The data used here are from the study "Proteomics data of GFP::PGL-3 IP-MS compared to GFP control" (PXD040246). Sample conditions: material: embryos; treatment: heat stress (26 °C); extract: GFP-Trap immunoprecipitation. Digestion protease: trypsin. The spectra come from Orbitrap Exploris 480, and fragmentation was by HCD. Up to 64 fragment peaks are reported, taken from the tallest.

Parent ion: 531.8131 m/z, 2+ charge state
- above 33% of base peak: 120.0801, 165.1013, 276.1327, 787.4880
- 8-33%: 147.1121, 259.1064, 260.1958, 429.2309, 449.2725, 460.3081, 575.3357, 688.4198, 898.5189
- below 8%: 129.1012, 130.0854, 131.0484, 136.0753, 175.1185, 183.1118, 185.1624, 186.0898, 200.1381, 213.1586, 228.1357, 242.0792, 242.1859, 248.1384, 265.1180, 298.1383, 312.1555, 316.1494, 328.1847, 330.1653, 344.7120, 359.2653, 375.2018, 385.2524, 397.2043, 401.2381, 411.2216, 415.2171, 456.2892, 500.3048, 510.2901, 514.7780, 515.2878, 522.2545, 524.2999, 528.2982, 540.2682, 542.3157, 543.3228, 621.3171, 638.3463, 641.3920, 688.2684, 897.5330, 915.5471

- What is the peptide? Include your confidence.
  FQVIDTVIK (confidence 99%)

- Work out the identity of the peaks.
  imm. F: 120.0801
y1-H2O: 129.1012
y1-NH3: 130.0854
y1: 147.1121
internal VI-CO: 185.1624
internal VI: 213.1586
y2-H2O: 242.1859
a2: 248.1384
b2-NH3: 259.1064
y2: 260.1958
b2: 276.1327
internal DTV-H2O: 298.1383
internal IDT-H2O: 312.1555
internal DTV: 316.1494
internal VID: 328.1847
internal IDT: 330.1653
y6^2+: 344.7120
y3: 359.2653
b3: 375.2018
internal VIDT: 429.2309
y8-H2O^2+: 449.2725
y4: 460.3081
y5: 575.3357
y6: 688.4198
y7: 787.4880
y8-H2O: 897.5330
y8-NH3: 898.5189
y8: 915.5471

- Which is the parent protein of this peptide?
  26S proteasome non-ATPase regulatory subunit 1 (rpn-2, Q18115), residues 215 to 223.

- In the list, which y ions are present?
  y1, y2, y3, y4, y5, y6, y7 and y8.